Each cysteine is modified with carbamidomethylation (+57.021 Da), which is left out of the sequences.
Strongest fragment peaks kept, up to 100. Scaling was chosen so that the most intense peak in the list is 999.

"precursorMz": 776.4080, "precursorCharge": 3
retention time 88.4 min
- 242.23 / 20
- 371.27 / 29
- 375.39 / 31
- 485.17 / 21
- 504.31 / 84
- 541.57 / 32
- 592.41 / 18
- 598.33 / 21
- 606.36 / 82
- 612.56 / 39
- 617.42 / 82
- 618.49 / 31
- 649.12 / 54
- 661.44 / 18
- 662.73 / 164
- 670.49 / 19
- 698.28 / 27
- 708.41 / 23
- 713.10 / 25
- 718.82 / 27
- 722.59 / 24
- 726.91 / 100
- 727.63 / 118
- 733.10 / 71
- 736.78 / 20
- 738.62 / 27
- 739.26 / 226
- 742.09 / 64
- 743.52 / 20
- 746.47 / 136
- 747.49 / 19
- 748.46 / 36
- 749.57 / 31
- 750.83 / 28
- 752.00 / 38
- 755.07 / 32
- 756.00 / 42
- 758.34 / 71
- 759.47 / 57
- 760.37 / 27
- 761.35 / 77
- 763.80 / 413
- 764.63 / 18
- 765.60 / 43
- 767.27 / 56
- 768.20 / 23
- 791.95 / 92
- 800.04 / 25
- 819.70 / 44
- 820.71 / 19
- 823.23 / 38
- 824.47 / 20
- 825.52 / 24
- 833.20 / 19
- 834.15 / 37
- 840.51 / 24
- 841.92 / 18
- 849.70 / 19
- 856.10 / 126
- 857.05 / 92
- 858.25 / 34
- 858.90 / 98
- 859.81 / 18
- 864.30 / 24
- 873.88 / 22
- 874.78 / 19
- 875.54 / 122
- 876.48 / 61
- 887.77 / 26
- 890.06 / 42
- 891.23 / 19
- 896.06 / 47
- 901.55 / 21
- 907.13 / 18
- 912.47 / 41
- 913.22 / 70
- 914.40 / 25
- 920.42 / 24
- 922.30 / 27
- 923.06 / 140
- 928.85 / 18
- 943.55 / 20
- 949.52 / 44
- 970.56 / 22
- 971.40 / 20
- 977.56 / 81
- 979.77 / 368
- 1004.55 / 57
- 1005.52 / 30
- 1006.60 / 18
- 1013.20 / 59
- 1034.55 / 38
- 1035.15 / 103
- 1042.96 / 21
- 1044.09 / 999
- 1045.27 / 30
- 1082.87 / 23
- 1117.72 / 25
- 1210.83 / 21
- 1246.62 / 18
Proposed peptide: IKELQARIEELEEEIEAER [0.50]; or LKELQARIEELEEELEAER [0.50]
I/L variants: identical fragment masses.
Identified fragments under the best match:
- b3, 371.27
- y3, 375.39
- y4, 504.31
- b9^2, 541.57
- b5, 612.56
- y5, 617.42
- y5+i, 618.49
- b11^2, 662.73
- b12^2, 726.91
- y6, 746.47
- y6+i, 747.49
- y13^2, 823.23
- b14^2, 856.10
- y14^2, 858.90
- y7, 875.54
- y7+i, 876.48
- y8, 1004.55
- y8+i, 1005.52
- y9, 1117.72
- b10, 1210.83
- y10, 1246.62

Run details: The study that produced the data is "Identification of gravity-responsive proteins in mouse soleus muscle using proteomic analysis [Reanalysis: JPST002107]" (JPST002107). Sample source (organism): Mus musculus. Experimental condition: strain: C57BL/6J; material: soleus muscle; treatment: hindlimb unloading. The proteins had been digested by trypsin. Instrument used: LTQ Orbitrap Elite. Expect fragment mass errors of up to 0.5 m/z.